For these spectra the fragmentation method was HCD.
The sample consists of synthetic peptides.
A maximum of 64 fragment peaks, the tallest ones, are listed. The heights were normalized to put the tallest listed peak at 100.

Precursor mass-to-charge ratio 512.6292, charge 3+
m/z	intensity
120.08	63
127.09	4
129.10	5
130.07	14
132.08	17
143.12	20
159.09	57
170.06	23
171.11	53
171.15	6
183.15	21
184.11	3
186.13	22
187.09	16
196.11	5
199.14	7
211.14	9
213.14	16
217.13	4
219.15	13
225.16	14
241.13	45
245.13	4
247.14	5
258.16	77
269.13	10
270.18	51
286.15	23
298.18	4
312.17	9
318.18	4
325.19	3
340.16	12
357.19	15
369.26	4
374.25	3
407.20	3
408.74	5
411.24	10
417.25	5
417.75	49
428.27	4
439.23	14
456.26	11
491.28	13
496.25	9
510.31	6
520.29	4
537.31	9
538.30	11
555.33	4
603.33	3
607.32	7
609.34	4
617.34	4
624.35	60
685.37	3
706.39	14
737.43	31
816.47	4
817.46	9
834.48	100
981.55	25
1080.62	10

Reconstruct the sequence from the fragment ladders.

The precursor at m/z 512.6292, charge 3+, has a neutral mass of 1534.866 Da.

y-ion ladder, read starting at the C-terminus, from H2O plus a proton (19.018):
y ion 374.25: +355.23 = unidentified residues
y ion 537.31: +163.06 = Y
y ion 624.35: +87.04 = S
y ion 737.43: +113.08 = L/I
y ion 834.48: +97.05 = P
y ion 981.55: +147.07 = F
y ion 1080.62: +99.07 = V
The whole peptide (MH+) lies 455.25 above the last y ion, matching unidentified residues

Series: b; read from: N-terminus; start: a proton (1.007):
b2 286.15: +285.14 = a gap that could be E + R, or V + W
b3 357.19: +71.04 = A
b4 456.26: +99.07 = V
b5 555.33: +99.07 = V

So far the sequence reads (285.14 Da)AVVFPLSY(355.23 Da), with masses in place of the unread parts. Any L could be I.

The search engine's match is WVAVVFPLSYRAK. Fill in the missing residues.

- WV: calculated 285.148, observed 285.14
- RAK: calculated 355.233, observed 355.23
The peptide's calculated mass is 1534.866 Da.

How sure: very strong, 99%
Ion assignments: 120.08 imm F; 129.10 y1-H2O; 143.12 internal VA-CO; 159.09 imm W; 171.11 internal VA; 171.15 internal VV-CO; 183.15 internal PL-CO; 199.14 internal VV; 211.14 internal PL; 217.13 internal FP-CO; 219.15 internal VF-CO; 245.13 internal FP; 247.14 internal VF; 258.16 a2; 270.18 internal VAV; 286.15 b2; 298.18 internal PLS; 357.19 b3; 374.25 y3; 407.20 internal SYR; 408.74 y7-H2O++; 417.25 internal AVVF; 417.75 y7++; 428.27 a4; 456.26 b4; 491.28 y8++; 520.29 y4-NH3; 537.31 y4; 555.33 b5; 607.32 y5-NH3; 617.34 internal PLSYR; 624.35 y5; 737.43 y6; 816.47 y7-H2O; 817.46 y7-NH3; 834.48 y7; 981.55 y8; 1080.62 y9